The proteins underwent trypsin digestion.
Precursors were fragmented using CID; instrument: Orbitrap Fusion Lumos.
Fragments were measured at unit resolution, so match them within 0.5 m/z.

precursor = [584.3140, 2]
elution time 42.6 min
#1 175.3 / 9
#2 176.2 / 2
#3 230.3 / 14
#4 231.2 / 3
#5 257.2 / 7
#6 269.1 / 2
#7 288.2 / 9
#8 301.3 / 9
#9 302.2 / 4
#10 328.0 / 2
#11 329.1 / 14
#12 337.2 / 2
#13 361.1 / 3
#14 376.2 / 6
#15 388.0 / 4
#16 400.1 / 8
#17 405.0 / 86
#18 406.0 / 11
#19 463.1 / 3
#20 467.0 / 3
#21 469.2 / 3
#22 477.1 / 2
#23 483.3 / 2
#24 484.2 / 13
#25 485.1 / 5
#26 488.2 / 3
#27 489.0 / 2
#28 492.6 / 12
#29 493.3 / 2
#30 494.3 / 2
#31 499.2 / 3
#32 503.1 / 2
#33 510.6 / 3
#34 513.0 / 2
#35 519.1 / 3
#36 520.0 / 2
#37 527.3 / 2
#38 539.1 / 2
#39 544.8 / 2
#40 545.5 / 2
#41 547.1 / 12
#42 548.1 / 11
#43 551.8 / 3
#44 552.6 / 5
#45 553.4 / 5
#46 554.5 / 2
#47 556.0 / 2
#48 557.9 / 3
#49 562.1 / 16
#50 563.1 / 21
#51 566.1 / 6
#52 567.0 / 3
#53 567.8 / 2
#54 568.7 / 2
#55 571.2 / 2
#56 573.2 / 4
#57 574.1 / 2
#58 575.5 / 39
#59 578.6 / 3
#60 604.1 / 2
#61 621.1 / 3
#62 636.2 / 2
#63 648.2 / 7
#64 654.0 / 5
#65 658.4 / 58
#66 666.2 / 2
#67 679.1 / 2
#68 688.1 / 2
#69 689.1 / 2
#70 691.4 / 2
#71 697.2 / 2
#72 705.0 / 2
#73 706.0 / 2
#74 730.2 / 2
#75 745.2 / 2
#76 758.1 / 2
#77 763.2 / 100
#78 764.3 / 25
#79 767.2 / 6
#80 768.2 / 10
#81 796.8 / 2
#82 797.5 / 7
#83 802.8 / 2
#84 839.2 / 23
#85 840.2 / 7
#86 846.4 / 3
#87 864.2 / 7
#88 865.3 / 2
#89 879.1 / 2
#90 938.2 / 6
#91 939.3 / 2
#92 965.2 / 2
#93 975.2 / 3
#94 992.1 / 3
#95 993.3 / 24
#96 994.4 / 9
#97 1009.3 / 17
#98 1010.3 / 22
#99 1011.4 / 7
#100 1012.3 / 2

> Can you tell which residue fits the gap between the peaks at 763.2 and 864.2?
Between the peaks lies a gap of 101.0, matching threonine (T), for which the residue mass is 101.0.

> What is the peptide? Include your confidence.
- (+229.16)-VAFTDTER: very strong

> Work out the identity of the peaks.
329.1 is b_1 | 388.0 is y_3-NH3 | 400.1 is b_2 | 405.0 is y_3 | 406.0 is y_3 iso1 | 547.1 is b_3 | 575.5 is precursor-H2O²⁺ | 604.1 is y_5-NH3 | 621.1 is y_5 | 648.2 is b_4 | 745.2 is b_5-H2O | 763.2 is b_5 | 764.3 is b_5 iso1 | 768.2 is y_6 | 839.2 is y_7 | 840.2 is y_7 iso1 | 846.4 is b_6-H2O | 864.2 is b_6 | 865.3 is b_6 iso1 | 975.2 is b_7-H2O | 993.3 is b_7 | 994.4 is b_7 iso1